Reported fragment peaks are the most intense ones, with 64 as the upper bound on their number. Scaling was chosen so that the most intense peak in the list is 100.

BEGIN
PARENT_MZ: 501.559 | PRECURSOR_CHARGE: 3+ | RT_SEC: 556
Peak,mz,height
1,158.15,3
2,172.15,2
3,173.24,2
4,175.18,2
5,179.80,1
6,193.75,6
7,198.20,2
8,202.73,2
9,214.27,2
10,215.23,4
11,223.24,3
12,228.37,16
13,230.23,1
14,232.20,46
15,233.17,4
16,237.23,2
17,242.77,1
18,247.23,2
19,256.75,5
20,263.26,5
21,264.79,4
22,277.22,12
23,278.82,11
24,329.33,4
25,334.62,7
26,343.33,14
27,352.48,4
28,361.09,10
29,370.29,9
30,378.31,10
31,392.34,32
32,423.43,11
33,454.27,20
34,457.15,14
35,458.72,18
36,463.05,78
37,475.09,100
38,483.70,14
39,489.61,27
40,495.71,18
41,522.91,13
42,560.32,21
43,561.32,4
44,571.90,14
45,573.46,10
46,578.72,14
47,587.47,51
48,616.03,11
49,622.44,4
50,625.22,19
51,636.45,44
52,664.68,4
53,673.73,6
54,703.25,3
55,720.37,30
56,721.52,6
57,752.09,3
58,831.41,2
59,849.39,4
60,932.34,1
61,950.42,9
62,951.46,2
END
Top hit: [TMT6plex]-RS[Phospho]TEC[Carbamidomethyl]AQEGR
Confidence in the match: 0.90
Could also be: [TMT6plex]-RST[Phospho]EC[Carbamidomethyl]AQEGR [0.10]
Modified residues: a TMT 6/10/11-plex tag on the N-terminus, phosphorylation on S2 and carbamidomethylation on C5; Chemical formula: C52[13C]4H97N19[15N]O24PS; Source protein: Germinal-center associated nuclear protein (MCM3AP, O60318); Protein positions: 1835-1844; Observed mass: 1501.655 Da; Residues the ladder does not order: A6-Q7
Peak assignments under the best match:
* 175.18 = y1
* 232.20 = y2
* 560.32 = y5
* 720.37 = y6
* 849.39 = y7
* 950.42 = y8
* 193.75 = b1^2
* 277.22 = b2^2
* 392.34 = b4^2
* 571.90 = b7^2
* 636.45 = b8^2
* 158.15 = y1-NH3
* 214.27 = y2-H2O
* 215.23 = y2-NH3
* 228.37 = b2-H3PO4^2
* 278.82 = b3-H3PO4^2
* 423.43 = b5-H3PO4^2
* 458.72 = b6-H3PO4^2
* 522.91 = b7-H3PO4^2
* 587.47 = b8-H3PO4^2
* 616.03 = b9-H3PO4^2
* 343.33 = b4-H3PO4^2 or y3-H2O
* 361.09 = y3 or y6^2
* 495.71 = p-H2O^3
* 561.32 = y5+i
* 721.52 = y6+i
* 951.46 = y8+i

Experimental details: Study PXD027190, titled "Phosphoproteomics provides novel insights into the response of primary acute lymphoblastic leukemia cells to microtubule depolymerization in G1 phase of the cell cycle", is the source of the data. Source organism: Homo sapiens. Conditions of this sample: strain: ALL-5 primary acute lymphoblastic leukemia cells; material: cells (G1 phase, elutriated); health: acute lymphoblastic leukemia; medium: Iscove's Modified Dulbecco's Medium with supplements; extract: phosphopeptide enriched (TiO2 and Fe-NTA). Protease for the digest: trypsin. The measurements were made on Orbitrap Fusion Lumos. Fragment m/z values are accurate only to about 0.5.